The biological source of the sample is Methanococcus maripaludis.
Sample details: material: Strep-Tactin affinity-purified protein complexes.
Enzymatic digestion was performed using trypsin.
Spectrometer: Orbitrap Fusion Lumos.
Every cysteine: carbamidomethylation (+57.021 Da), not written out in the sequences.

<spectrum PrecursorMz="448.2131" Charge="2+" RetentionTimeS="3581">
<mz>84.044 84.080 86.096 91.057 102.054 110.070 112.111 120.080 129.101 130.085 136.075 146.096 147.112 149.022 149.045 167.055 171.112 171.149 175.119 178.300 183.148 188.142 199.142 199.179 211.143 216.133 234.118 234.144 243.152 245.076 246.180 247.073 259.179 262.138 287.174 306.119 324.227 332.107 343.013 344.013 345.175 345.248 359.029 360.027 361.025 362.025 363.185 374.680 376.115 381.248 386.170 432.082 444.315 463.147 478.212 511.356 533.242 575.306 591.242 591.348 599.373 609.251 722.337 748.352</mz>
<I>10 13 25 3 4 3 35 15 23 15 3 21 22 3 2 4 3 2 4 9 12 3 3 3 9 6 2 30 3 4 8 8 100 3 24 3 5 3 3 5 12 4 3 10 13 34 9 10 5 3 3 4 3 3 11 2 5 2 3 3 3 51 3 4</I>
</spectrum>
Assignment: [+26.0157]-FLMDESK (confidence 0.75)
Precursor neutral mass: 894.412 Da
Assignments: [(259.179, "a2+"), (609.251, "y5+"), (234.144, "y2+"), (86.096, "imm L/I"), (287.174, "b2+"), (129.101, "y1-H2O+"), (147.112, "y1+"), (146.096, "a1+"), (120.080, "imm F"), (130.085, "y1-NH3+"), (84.080, "imm K-NH3"), (345.175, "y3-H2O+"), (478.212, "y4+"), (84.044, "imm E-H2O"), (363.185, "y3+"), (247.073, "int. MD"), (216.133, "y2-H2O+"), (376.115, "int. MDE"), (533.242, "b4+"), (245.076, "int. DE"), (102.054, "imm E"), (591.242, "y5-H2O+"), (463.147, "int. MDES"), (722.337, "y6+"), (332.107, "int. DES")]